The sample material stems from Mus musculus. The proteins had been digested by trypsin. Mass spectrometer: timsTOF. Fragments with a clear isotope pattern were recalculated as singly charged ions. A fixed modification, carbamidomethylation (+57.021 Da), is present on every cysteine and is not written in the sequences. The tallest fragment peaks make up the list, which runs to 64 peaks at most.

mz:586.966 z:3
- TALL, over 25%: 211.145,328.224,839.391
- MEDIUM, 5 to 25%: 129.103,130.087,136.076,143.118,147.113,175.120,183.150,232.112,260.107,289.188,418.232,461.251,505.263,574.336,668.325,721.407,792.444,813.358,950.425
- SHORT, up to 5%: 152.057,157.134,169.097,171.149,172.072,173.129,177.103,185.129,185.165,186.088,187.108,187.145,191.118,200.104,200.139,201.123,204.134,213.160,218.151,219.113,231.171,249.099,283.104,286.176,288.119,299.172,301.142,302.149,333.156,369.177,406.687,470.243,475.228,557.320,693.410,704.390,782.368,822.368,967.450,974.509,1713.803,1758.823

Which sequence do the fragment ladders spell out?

At charge 3+, a precursor m/z of 586.966 gives a neutral mass of 1757.876 Da.

Take water plus a proton (19.018) as the start and read the y series from the C-terminus:
y1 147.113: +128.095 = K
y2 218.151: +71.038 = A
y3 289.188: +71.037 = A
y4 418.232: +129.044 = E
y5 505.263: +87.031 = S
y6 668.325: +163.062 = Y
y7 782.368: +114.043 = N
y8 839.391: +57.023 = G
y9 967.450: +128.059 = Q
Remaining mass between the last y ion and MH+: 791.43 = residues not identified by this step

Starting from a proton (1.007), the b series reads from the N-terminus:
b? 461.251: +460.244 = residues not identified by this step
b? 574.336: +113.085 = L/I
b? 721.407: +147.071 = F
b? 792.444: +71.037 = A

Sequence with mass gaps: [460.244 Da]LFAQGNYSEAAK. Read L as L or I.

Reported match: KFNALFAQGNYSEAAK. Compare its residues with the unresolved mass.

460.244 Da is KFNA, whose residues add up to 460.243.
Total: 1757.874 Da calculated, 1757.876 Da from the precursor.

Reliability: confident
Interpreted peaks: 129.103 [y1-H2O]; 130.087 [y1-NH3]; 136.076 [immonium Y]; 147.113 [y1]; 200.139 [y2-H2O]; 201.123 [y2-NH3]; 218.151 [y2]; 288.119 [internal-SEA]; 289.188 [y3]; 299.172 [internal-NAL]; 333.156 [internal-FNA]; 418.232 [y4]; 461.251 [b4]; 475.228 [y9-H2O^2+]; 505.263 [y5]; 574.336 [b5]; 668.325 [y6]; 693.410 [a6]; 721.407 [b6]; 782.368 [y7]; 792.444 [b7]; 822.368 [y8-NH3]; 839.391 [y8]; 950.425 [y9-NH3]; 967.450 [y9]